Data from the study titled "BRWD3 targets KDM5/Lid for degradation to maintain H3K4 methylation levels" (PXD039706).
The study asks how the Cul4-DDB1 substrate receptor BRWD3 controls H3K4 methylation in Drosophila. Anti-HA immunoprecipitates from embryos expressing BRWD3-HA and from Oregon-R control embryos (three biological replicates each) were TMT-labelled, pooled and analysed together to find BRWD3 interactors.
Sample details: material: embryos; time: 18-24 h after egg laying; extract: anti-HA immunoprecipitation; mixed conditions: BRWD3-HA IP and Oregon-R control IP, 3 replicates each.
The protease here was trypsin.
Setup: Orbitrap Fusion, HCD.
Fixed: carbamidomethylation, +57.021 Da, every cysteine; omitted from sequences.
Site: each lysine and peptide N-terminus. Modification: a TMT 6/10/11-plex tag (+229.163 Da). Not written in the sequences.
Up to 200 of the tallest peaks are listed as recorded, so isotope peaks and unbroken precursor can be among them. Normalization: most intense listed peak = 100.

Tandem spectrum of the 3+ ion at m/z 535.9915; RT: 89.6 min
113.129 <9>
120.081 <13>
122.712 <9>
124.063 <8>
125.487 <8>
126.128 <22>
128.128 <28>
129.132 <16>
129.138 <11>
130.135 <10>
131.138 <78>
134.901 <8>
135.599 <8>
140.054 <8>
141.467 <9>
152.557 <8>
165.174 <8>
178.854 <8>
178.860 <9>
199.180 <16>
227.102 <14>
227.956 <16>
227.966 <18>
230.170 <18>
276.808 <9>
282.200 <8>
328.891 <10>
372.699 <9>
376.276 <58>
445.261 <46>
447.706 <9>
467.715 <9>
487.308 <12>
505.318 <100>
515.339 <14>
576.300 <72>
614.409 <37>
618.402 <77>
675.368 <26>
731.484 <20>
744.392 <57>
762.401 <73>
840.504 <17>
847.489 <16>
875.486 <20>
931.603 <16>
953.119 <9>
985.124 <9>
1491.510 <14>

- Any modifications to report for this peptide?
  No, there is none to report.

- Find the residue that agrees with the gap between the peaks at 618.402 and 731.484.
  The residue mass of leucine or isoleucine (L/I) is 113.084, which matches the gap of 113.082.

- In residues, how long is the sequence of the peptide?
  10 residues long.

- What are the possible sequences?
  TNMVSLLLEK (99%)

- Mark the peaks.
  - 126.128: reporter ion
- 128.128: reporter ion
- 129.132: reporter ion
- 129.138: reporter ion
- 130.135: reporter ion
- 131.138: reporter ion
- 230.170: cleaved tag
- 376.276: y1+
- 445.261: b2+
- 487.308: y2-H2O+
- 505.318: y2+
- 576.300: b3+
- 618.402: y3+
- 675.368: b4+
- 731.484: y4+
- 744.392: b5-H2O+
- 762.401: b5+
- 847.489: a6+
- 875.486: b6+
- 931.603: y6+